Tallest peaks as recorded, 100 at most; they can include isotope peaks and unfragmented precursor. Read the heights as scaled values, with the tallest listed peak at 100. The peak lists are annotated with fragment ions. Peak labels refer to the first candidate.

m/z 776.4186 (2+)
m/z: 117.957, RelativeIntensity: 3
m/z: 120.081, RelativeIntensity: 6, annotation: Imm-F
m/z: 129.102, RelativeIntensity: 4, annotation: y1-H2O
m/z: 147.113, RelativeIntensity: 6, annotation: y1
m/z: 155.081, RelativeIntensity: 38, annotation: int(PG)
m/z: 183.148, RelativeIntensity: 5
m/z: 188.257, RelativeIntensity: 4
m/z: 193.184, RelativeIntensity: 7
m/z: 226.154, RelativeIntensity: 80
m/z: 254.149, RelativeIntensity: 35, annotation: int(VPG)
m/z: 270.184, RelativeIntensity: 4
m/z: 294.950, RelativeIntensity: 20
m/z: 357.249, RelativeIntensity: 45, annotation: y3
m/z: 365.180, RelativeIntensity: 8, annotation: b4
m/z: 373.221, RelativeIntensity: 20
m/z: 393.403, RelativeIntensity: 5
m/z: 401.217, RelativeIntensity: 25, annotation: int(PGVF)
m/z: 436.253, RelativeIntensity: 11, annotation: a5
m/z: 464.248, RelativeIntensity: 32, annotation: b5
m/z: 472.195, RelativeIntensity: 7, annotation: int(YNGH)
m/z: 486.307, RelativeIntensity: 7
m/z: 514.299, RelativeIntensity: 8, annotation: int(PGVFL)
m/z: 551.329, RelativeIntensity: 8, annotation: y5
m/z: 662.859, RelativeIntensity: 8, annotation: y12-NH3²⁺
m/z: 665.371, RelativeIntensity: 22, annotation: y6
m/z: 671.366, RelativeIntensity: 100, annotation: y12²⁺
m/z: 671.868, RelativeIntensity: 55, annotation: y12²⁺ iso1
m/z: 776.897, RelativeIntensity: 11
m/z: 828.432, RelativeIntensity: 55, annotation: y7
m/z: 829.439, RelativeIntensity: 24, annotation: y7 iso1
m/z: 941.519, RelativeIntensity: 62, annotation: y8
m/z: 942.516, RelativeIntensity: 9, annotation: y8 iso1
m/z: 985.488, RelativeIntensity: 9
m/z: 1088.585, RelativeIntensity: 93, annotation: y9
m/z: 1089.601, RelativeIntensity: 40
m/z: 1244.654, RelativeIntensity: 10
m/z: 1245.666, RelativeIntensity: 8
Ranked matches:
1. [-17.0265]-QVPGVFLYNGHPIK (secure, 99%)
Molecular formula: C75H110N18O18; Bonds covered: 9 of 13; Neutral mass: 1550.823 Da; Residues the ladder does not order: Q1-V2, P3-G4, G10-H11, P12-I13

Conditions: The sample is from Homo sapiens. Protease used: trypsin. How were the ions fragmented? By HCD.